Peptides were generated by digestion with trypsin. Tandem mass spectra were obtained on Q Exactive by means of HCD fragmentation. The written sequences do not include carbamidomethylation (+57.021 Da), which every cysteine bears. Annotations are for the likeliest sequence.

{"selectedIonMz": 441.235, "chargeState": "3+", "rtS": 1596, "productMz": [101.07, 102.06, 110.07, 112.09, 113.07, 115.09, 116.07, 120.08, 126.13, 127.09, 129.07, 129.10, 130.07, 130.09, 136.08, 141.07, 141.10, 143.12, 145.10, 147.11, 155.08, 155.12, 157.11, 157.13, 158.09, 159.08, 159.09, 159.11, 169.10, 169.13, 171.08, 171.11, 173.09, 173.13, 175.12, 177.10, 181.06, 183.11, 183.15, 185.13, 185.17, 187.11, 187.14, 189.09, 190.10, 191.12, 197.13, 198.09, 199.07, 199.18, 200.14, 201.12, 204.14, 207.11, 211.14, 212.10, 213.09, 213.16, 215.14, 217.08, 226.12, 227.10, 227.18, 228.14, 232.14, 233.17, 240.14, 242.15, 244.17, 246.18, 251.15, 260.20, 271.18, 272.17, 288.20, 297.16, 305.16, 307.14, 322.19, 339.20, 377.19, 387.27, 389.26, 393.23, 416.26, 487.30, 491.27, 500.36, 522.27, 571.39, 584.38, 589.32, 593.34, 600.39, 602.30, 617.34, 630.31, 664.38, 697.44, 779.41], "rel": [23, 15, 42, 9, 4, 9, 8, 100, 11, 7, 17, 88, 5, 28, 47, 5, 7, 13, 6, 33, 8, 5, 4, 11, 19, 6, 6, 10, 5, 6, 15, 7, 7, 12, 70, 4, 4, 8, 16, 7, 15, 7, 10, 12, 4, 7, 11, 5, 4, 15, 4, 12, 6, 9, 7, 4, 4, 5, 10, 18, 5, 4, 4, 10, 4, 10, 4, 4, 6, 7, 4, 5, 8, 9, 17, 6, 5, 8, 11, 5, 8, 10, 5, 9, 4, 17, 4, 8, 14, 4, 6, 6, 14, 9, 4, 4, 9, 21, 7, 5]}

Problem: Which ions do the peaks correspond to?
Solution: 175.12 is y1 +R, 322.19 is y2 +F, 393.23 is y3 +A, 522.27 is y4 +E, 297.16 is y5++ +A, 630.31 is b6, 157.11 is y1-H2O, 158.09 is y1-NH3, 305.16 is y2-NH3, 307.14 is b6-NH3++, 102.06 is imm E, 112.09 is imm R-NH3, 120.08 is imm F

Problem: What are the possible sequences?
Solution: KLESGDVAEAFR (99%)

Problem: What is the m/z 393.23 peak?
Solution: The signal at m/z 393.23 is annotated y3: the last 3 residues (AFR), charge 1+.